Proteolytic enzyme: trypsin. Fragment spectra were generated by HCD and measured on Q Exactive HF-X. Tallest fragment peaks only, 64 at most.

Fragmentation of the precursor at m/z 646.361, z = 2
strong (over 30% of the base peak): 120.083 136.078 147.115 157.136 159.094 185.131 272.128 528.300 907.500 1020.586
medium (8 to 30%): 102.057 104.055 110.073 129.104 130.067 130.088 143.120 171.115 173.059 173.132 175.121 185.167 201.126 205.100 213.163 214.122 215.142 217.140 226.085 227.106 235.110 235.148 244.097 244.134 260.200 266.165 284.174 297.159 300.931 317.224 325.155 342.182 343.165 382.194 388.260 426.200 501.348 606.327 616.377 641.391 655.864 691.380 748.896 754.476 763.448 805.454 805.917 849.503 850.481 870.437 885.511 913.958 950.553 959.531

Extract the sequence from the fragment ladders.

The precursor, m/z 646.361 with charge state 2+, has neutral mass 1290.707 Da.

For the y series, read from the C-terminus and start from water plus a proton (19.018):
y1 147.115: +128.097 = K
y2 260.200: +113.085 = L/I
y3 317.224: +57.024 = G
y4 388.260: +71.036 = A
y5 501.348: +113.088 = L/I
y6 616.377: +115.029 = D
y7 763.448: +147.071 = F
y8 850.481: +87.033 = S
y9 907.500: +57.019 = G
y10 1020.586: +113.086 = L/I
Subtracting the last y ion from MH+: 271.13 = tentatively D + R, order unknown

b ions: N-terminus first, starting mass one proton (1.007):
b2 173.059: +172.052 = tentatively D + G, order unknown
b3 272.128: +99.069 = V

Partial sequence: {172.052}VLGSFDLAGLK. I and L are not distinguished.

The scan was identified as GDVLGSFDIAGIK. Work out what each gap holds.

172.052 Da is GD, whose residues add up to 172.048.
Whole peptide: calculated 1290.682 Da, measured 1290.707.

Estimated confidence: 0.99
Peak assignments: immonium F (120.083); y1-H2O (129.104); y1-NH3 (130.088); y1 (147.115); b2 (173.059); a3 (244.134); y2 (260.200); b3 (272.128); y3 (317.224); y4 (388.260); y5 (501.348); y6 (616.377); y7 (763.448); y8 (850.481); y9 (907.500); y10 (1020.586)